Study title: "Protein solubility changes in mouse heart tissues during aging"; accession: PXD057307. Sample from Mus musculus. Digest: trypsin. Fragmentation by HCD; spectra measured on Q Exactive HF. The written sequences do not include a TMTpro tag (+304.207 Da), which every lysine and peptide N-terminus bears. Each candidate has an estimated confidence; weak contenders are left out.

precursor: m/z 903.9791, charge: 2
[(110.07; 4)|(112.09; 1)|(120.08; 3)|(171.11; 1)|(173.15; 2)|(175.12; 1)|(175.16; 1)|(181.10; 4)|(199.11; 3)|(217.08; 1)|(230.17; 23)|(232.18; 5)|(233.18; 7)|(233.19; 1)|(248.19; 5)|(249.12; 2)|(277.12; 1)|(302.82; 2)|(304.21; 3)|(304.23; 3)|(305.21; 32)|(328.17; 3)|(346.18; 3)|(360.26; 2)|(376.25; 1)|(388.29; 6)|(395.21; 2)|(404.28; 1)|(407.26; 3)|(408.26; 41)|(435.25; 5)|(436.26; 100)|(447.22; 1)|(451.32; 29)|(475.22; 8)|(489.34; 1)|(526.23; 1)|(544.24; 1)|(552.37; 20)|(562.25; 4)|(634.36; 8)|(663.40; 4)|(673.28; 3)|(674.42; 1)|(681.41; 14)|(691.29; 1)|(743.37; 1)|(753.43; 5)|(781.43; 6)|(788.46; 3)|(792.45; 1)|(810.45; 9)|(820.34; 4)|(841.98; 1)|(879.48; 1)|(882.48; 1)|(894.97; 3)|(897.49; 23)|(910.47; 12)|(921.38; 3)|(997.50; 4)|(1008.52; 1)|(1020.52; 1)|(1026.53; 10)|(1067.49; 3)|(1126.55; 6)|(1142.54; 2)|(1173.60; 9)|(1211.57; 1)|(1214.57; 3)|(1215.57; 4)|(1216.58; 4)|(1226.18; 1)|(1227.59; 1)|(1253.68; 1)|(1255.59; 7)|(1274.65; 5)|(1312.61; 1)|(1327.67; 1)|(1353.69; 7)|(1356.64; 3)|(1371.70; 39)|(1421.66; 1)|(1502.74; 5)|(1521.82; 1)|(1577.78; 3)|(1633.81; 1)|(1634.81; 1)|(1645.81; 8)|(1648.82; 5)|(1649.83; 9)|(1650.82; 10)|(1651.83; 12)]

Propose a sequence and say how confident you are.
MPTFESEETK
Confidence: high, 99%
Runners-up: none found

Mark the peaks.
| m/z | ion |
|---|---|
| 120.08 | imm F |
| 171.11 | PT-CO internal |
| 181.10 | PT-H2O internal |
| 199.11 | PT internal |
| 217.08 | ES internal |
| 249.12 | TF internal |
| 277.12 | FE internal |
| 305.21 | cleaved tag |
| 328.17 | PTF-H2O internal |
| 346.18 | PTF internal |
| 408.26 | a1 |
| 436.26 | b1 |
| 451.32 | y1 |
| 475.22 | PTFE internal |
| 552.37 | y2 |
| 562.25 | PTFES internal |
| 634.36 | b3 |
| 663.40 | y3-H2O |
| 681.41 | y3 |
| 691.29 | PTFESE internal |
| 753.43 | a4 |
| 781.43 | b4 |
| 792.45 | y4-H2O |
| 810.45 | y4 |
| 879.48 | y5-H2O |
| 882.48 | a5 |
| 894.97 | precursor-H2O^2 |
| 897.49 | y5 |
| 910.47 | b5 |
| 997.50 | b6 |
| 1008.52 | y6-H2O |
| 1026.53 | y6 |
| 1126.55 | b7 |
| 1173.60 | y7 |
| 1227.59 | a8 |
| 1255.59 | b8 |
| 1274.65 | y8 |
| 1353.69 | y9-H2O |
| 1356.64 | b9 |
| 1371.70 | y9 |

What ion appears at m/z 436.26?
The ion observed at m/z 436.26 is b1. It represents the first residue (M), charge 1+.

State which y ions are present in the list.
y1, y2, y3, y4, y5, y6, y7, y8 and y9.

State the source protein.
Striatin-3 (Strn3, Q9ERG2), residues 148 to 157.